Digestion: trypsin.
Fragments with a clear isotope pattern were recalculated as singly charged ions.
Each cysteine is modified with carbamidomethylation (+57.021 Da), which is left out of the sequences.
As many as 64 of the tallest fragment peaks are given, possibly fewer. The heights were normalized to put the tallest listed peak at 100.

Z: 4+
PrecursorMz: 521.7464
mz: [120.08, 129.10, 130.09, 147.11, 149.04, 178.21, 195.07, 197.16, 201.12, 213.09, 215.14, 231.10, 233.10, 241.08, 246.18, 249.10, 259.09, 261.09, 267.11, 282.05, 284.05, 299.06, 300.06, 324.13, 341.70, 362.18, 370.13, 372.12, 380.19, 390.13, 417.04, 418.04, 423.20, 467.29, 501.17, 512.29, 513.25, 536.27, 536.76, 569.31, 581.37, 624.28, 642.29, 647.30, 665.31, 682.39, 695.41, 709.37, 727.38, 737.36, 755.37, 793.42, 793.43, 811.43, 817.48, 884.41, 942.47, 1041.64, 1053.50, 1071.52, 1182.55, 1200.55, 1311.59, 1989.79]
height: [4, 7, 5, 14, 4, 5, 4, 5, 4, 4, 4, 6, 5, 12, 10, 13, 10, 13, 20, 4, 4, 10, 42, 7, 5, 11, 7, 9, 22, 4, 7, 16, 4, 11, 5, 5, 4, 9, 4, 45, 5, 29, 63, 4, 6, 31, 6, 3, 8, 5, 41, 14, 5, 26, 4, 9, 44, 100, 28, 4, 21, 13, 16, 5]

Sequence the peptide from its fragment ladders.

Precursor at m/z 521.7464 and 4+, hence neutral mass 2082.956 Da.

y series, read from the C-terminus, beginning at water plus a proton (19.018):
y1 147.11: +128.09 = K
y2 246.18: +99.07 = V
y4 512.29: +266.11 = possibly E + H (order not shown)
y5 569.31: +57.02 = G
y6 682.39: +113.08 = L/I
y7 811.43: +129.04 = E
y8 942.47: +131.04 = M
y9 1071.52: +129.05 = E
y10 1200.55: +129.03 = E
Last y -> MH+ (whole peptide): 883.41 = a gap (residues unknown)

b series from the N-terminal end, starting value H+ (1.007):
b2 267.11: +266.10 = possibly E + H (order not shown)
b3 380.19: +113.08 = L/I
b5 642.29: +262.10 = possibly D + F, or M + M (order not shown)
b6 755.37: +113.08 = L/I
b7 884.41: +129.04 = E

What the steps support is [266.10 Da]L[262.10 Da]LEEEMELG[266.11 Da]VK; they leave the rest open. Leu and Ile weigh the same, so both are written L.

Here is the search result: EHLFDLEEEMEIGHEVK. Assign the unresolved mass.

EH weighs 266.102, for the gap of 266.10.
FD weighs 262.095, for the gap of 262.10.
HE weighs 266.102, for the gap of 266.11.
Calculated mass 2082.957 Da; observed 2082.956 Da.

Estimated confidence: secure, 99%
What each peak is:
b5: 642.29
y5: 569.31
y8: 942.47
b6: 755.37
y6: 682.39
b5-H2O: 624.28
y9-H2O: 1053.50
y7: 811.43
b3: 380.19
y10-H2O: 1182.55
b2: 267.11
y11-H2O: 1311.59
y1: 147.11
y7-H2O: 793.42
b2-H2O: 249.10
y10: 1200.55
internal EM: 261.09
internal EE-H2O: 241.08
b3-H2O: 362.18
y2: 246.18
internal EE: 259.09
internal EEM-H2O: 372.12
b7: 884.41
a6: 727.38
y1-H2O: 129.10
internal GHE: 324.13
y11++: 665.31
internal EE-CO: 231.10
y4: 512.29
y6++: 341.70
internal EM-CO: 233.10
y1-NH3: 130.09
b6-H2O: 737.36
internal GHEV: 423.20
imm. F: 120.08
internal HLFD: 513.25
internal EEM: 390.13
y9: 1071.52